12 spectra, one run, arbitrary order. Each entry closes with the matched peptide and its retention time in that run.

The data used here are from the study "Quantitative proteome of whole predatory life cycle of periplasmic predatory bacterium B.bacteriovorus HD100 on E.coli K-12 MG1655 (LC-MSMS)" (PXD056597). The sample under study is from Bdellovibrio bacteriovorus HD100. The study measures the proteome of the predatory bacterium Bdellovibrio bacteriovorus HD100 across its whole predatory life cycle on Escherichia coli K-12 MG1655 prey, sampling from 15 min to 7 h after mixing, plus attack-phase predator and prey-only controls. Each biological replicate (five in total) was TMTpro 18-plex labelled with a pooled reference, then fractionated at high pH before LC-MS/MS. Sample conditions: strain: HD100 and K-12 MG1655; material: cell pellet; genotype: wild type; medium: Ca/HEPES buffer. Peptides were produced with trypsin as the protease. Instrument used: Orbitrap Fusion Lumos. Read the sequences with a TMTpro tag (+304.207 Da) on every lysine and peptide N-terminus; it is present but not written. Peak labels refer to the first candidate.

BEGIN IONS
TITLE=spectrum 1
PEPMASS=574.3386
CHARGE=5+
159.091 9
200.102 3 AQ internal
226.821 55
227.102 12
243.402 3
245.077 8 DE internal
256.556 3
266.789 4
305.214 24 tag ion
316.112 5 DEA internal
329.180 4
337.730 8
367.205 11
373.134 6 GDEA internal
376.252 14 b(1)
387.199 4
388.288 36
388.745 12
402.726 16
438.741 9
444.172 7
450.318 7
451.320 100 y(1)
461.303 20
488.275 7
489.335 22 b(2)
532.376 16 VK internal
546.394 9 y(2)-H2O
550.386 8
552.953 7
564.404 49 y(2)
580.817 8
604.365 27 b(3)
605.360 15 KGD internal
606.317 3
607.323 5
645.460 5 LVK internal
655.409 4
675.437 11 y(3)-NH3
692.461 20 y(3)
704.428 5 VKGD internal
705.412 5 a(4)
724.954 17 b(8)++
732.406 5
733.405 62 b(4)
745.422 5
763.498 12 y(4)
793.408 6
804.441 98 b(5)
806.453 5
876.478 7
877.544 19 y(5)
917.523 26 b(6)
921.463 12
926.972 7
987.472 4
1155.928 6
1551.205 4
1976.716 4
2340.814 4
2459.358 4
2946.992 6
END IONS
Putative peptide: ALDEALVKGDEAAVNAQLK
Confidence in the match: high
RT: 79.8 min

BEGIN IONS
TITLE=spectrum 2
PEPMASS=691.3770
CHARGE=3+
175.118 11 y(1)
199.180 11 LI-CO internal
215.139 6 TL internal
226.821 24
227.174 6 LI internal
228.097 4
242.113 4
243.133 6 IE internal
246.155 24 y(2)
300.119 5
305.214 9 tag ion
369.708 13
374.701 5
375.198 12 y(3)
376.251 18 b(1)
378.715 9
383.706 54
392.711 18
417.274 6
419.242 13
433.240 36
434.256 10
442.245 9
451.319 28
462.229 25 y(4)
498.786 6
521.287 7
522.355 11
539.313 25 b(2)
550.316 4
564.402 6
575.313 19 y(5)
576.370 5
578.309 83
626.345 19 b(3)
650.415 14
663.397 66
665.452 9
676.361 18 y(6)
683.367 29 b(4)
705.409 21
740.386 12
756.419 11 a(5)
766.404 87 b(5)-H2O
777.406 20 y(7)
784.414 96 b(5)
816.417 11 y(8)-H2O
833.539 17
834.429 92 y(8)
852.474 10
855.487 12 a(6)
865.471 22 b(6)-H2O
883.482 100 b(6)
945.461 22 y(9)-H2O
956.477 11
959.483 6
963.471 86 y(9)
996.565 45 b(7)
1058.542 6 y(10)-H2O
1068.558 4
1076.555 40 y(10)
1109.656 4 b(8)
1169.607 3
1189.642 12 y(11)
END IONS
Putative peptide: AYSGTVLIEGTTLSEAR
Confidence in the match: high
Probably co-isolated: VATEFSETAPATLK [z=3] - y(1) (451.319), y(2) (564.402), b(3) (576.370), y(3) (665.452), b(4) (705.409), y(5) (833.539), b(5) (852.474)
RT: 71.6 min

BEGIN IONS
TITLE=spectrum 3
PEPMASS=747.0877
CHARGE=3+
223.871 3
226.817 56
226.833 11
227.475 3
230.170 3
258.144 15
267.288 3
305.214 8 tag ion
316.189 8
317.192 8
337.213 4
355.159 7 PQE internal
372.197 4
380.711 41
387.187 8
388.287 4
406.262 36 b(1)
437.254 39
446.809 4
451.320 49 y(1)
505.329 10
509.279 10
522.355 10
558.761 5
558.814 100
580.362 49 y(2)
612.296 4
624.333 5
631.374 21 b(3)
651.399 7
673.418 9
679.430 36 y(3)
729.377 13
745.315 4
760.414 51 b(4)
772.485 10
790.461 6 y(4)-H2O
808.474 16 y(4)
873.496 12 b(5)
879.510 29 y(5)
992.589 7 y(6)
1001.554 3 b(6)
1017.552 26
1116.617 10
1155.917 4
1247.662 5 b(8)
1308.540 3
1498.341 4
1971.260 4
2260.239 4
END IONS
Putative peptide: TPQELQVM[Oxidation]IAEVEK
Confidence in the match: high
RT: 87.0 min

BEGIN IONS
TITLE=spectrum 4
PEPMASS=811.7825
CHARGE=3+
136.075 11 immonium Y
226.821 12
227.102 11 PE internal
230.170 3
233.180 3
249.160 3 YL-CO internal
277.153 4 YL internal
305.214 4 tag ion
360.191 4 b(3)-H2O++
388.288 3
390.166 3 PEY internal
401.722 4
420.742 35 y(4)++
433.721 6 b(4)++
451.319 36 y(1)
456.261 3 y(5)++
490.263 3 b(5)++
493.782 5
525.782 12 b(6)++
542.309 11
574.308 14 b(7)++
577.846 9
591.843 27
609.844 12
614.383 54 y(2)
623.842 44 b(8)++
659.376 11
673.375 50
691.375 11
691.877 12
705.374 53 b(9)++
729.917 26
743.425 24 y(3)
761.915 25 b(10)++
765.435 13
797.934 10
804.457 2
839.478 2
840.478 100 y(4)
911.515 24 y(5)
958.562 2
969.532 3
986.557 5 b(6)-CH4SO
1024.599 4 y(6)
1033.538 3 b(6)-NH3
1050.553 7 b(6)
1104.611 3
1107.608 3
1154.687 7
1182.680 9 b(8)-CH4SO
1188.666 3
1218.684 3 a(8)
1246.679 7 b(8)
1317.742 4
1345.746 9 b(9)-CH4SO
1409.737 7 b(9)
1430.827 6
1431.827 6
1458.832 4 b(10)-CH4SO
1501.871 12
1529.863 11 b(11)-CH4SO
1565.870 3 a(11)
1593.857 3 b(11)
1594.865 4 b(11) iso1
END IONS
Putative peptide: M[Oxidation]REEIAPVYLAPEYK
Confidence in the match: high
RT: 68.5 min

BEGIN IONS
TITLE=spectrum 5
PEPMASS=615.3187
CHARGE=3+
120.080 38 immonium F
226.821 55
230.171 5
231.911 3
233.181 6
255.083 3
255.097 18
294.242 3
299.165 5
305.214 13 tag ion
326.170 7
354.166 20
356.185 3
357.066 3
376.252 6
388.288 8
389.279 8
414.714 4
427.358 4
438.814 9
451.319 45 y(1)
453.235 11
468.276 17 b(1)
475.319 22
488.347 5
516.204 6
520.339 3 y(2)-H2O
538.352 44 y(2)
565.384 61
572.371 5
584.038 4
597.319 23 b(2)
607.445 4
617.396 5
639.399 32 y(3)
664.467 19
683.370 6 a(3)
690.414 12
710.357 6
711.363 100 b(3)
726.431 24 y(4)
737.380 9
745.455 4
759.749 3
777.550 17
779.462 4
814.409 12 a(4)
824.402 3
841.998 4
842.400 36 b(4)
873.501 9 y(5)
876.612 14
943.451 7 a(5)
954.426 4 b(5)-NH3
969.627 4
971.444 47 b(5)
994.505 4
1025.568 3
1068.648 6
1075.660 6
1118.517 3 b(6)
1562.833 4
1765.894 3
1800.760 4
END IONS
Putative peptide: YENMEFSTSK
Confidence in the match: high
RT: 60.8 min

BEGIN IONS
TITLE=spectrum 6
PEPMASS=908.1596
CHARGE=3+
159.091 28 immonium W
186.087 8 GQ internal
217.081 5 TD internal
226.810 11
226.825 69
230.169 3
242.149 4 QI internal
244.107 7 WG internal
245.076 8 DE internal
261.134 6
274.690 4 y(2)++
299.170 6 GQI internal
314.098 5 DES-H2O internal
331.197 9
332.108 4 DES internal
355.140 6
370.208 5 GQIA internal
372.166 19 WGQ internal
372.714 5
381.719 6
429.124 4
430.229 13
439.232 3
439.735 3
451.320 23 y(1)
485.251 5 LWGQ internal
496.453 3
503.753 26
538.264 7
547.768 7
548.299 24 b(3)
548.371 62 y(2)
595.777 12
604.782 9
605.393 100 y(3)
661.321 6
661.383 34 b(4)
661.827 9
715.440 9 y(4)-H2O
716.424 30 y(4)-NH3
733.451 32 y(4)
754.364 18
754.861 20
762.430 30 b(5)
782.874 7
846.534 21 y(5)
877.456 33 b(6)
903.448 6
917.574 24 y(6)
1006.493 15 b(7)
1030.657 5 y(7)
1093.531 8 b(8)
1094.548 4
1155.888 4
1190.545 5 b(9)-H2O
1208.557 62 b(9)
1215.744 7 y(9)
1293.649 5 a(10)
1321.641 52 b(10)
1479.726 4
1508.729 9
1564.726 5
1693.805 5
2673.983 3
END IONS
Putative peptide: GADITDESDLWGQIAIQGPK
Confidence in the match: high
RT: 84.1 min

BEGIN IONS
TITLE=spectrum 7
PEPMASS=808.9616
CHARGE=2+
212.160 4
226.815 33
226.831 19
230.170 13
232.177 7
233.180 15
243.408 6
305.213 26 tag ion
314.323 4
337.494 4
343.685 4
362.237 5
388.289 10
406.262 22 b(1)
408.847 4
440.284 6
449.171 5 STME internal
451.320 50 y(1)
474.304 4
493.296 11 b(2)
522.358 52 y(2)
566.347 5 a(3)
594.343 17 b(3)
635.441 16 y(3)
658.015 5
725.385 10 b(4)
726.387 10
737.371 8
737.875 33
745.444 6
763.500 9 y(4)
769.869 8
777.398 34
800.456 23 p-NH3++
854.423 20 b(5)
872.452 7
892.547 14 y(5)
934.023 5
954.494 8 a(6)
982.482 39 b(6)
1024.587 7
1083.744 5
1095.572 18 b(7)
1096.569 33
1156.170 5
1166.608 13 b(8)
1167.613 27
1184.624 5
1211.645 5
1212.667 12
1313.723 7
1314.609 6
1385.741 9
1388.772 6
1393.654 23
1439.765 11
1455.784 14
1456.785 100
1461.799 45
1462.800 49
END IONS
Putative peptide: TSTMEQIAK
Confidence in the match: high
RT: 54.9 min

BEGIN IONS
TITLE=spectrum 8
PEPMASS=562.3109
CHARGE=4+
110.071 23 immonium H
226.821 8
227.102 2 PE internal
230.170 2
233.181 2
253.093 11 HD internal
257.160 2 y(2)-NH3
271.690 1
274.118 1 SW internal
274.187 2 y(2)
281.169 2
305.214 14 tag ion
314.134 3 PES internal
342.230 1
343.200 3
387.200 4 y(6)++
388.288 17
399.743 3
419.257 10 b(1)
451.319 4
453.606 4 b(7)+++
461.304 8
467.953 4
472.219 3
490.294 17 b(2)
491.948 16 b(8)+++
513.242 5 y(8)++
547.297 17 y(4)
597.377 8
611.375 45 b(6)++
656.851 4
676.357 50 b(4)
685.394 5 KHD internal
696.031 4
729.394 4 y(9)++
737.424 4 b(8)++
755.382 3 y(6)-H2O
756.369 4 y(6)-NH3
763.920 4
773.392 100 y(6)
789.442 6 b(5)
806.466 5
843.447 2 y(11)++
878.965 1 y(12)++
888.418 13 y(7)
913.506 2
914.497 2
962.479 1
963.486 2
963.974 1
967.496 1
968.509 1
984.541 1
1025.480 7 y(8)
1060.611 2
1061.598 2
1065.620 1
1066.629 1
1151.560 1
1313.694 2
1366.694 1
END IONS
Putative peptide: NAADIKHDPESWVR
Confidence in the match: high
RT: 56.2 min

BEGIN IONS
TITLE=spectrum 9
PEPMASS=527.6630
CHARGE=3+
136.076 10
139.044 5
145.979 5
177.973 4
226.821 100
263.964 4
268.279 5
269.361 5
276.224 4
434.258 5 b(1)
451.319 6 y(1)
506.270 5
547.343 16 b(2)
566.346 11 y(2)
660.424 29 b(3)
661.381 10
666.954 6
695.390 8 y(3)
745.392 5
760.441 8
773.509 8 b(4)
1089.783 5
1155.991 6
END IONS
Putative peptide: EILLLEDK
Confidence in the match: high
RT: 81.1 min

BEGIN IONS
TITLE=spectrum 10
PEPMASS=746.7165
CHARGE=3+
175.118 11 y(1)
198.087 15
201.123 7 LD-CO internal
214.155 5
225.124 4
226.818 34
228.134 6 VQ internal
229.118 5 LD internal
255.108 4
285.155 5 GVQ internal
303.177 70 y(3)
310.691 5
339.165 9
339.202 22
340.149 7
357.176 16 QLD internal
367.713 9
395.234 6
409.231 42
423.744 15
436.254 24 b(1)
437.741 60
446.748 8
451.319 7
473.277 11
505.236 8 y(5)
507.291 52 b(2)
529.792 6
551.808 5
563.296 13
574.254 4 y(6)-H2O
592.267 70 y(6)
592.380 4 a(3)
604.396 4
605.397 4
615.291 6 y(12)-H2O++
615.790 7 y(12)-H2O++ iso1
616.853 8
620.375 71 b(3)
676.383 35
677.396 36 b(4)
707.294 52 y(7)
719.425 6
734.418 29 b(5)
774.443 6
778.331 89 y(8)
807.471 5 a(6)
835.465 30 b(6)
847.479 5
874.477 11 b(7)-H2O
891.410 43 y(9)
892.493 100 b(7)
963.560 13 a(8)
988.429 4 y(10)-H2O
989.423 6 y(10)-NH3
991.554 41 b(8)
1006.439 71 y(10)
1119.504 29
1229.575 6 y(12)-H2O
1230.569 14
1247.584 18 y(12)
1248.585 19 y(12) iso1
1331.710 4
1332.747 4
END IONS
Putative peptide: MALGGTGVQLDIADSSDGAR
Confidence in the match: high
RT: 73.2 min

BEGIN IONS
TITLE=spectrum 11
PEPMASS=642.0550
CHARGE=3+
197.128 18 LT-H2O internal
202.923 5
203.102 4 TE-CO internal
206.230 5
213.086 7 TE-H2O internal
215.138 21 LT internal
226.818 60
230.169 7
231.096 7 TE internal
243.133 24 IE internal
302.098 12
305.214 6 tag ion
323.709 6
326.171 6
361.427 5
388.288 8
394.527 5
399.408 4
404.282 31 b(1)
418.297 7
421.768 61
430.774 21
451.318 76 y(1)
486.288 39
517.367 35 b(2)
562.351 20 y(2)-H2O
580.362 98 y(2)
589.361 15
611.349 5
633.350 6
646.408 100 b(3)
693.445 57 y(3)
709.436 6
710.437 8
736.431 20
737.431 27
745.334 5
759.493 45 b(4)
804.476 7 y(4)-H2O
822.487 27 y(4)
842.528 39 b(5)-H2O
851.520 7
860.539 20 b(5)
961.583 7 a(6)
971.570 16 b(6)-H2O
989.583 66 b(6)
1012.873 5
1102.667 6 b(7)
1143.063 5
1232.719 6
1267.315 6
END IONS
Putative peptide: VIELTEIEIEK
Confidence in the match: high
RT: 86.0 min

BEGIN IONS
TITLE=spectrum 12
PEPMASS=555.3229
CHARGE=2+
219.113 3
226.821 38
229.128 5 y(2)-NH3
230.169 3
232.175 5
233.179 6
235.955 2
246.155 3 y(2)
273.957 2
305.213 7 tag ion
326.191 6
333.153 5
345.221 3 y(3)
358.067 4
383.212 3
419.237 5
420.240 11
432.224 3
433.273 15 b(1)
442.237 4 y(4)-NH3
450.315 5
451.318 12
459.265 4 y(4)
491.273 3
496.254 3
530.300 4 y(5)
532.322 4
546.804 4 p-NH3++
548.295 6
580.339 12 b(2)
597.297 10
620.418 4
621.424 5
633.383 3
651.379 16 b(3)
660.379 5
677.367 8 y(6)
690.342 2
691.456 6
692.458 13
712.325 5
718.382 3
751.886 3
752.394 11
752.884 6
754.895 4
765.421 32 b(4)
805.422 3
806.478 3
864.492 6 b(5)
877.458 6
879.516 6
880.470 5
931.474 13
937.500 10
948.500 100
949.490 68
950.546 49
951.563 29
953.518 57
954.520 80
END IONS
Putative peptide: QFANVAR
Confidence in the match: high
RT: 43.8 min